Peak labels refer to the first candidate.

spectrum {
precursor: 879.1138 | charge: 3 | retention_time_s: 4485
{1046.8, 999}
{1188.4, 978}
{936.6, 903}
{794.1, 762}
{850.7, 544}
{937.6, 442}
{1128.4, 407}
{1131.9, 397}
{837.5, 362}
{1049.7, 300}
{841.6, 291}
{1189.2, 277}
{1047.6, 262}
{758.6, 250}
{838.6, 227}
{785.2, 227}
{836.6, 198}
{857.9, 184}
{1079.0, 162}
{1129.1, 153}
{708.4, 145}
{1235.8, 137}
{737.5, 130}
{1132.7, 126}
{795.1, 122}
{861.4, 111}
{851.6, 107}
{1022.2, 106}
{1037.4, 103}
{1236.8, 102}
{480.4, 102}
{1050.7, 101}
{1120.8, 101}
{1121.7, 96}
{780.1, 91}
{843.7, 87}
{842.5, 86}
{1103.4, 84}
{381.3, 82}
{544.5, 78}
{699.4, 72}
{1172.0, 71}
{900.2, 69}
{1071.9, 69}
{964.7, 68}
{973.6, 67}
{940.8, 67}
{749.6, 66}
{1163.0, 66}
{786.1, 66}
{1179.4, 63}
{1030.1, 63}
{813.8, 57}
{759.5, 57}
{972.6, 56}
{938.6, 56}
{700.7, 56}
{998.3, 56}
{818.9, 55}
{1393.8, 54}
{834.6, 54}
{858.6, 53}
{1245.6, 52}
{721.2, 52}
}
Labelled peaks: y3 at 381.3, y4 at 480.4, b5 at 544.5, y6 at 708.4, b14(2+) at 758.6, b15-H2O(2+) at 785.2, b15(2+) at 794.1, y7 at 837.5, y7 isotope at 838.6, b16-H2O(2+) or y23(3+) at 841.6, b16(2+) at 850.7, b17(2+) at 900.2, y8 at 936.6, y8 isotope at 937.6, y17(2+) at 940.8, b18(2+) at 964.7, y18(2+) at 998.3, b19(2+) at 1022.2, y19(2+) at 1046.8, y9 at 1049.7, y9 isotope at 1050.7, b20(2+) at 1079.0, y20(2+) at 1103.4, y10 at 1120.8, b21(2+) at 1128.4, y21(2+) at 1131.9, y22(2+) at 1188.4, y11 at 1235.8, y11 isotope at 1236.8, y13 at 1393.8
Peptide: IM(ox)LGLPDRTNDSADAIVEDLVSFK, probability 99%
Modifications: oxidation on M2 | Theoretical neutral mass: 2634.3211 Da | Mass error: -0.6 ppm | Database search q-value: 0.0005 | Neutral mass: 2634.320 Da

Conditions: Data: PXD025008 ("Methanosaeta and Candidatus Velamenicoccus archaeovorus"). Sample conditions: run type: fraction series; organism: Methanosaeta and Candidatus Velamenicoccus archaeovorus (enrichment culture); material: cells; medium: methanogenic medium with limonene as carbon source; fraction: gel slice 02. Proteins were digested with trypsin. Which instrument and fragmentation? LTQ Orbitrap Velos and CID. Fragment m/z values are accurate only to about 0.5.